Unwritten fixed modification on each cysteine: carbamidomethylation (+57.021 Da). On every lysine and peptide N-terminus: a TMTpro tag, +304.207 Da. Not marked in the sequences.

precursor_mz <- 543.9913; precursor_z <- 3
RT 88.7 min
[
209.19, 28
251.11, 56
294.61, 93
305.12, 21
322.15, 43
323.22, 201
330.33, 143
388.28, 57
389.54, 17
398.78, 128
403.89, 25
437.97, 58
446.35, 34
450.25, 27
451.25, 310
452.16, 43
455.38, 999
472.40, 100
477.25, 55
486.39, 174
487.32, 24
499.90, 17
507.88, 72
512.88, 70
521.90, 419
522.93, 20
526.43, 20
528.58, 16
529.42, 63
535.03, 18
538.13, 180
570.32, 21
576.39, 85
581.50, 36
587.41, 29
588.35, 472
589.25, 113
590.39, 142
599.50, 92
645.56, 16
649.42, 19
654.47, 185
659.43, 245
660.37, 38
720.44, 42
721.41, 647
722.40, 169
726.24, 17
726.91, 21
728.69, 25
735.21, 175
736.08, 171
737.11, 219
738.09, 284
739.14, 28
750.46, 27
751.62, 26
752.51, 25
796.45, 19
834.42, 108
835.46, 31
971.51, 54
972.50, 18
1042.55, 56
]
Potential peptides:
1. TLSDLHAHK - 0.99
Modifications: only the fixed ones | Formula: C60[13C]14H122N16[15N]4O20 | Theoretical neutral mass: 1628.9495 Da | Precursor error: +1.6 ppm | Share of listed intensity explained: 64% | Stretches of unproven order: T1-D4
Peak assignments: y1 = 451.25, y2 = 588.35, y3 = 659.43, y3^2+ = 330.33, y4 = 796.45, y4^2+ = 398.78, y5^2+ = 455.38, b4 = 721.41, b5 = 834.42, b6 = 971.51, b6^2+ = 486.39, b7 = 1042.55, b7^2+ = 521.90, b8^2+ = 590.39, y2-H2O = 570.32, b6-H2O^2+ = 477.25, precursor-H2O^3+ = 538.13, y1 isotope = 452.16, y2 isotope = 589.25, y3 isotope = 660.37, b4 isotope = 722.40, b5 isotope = 835.46, b6 isotope = 972.50

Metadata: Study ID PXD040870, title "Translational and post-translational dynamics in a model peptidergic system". The sample under study is from Rattus norvegicus. The sample: strain: Sprague Dawley; material: supraoptic nucleus (neuronal cell bodies); group: treatments mixed within TMT plex: control and 48 h water deprivation; fraction: 12. Digestion was done with trypsin. The spectra come from Orbitrap Fusion Lumos, and fragmentation was by CID. Low-resolution MS/MS; allow 0.5 m/z on fragment masses.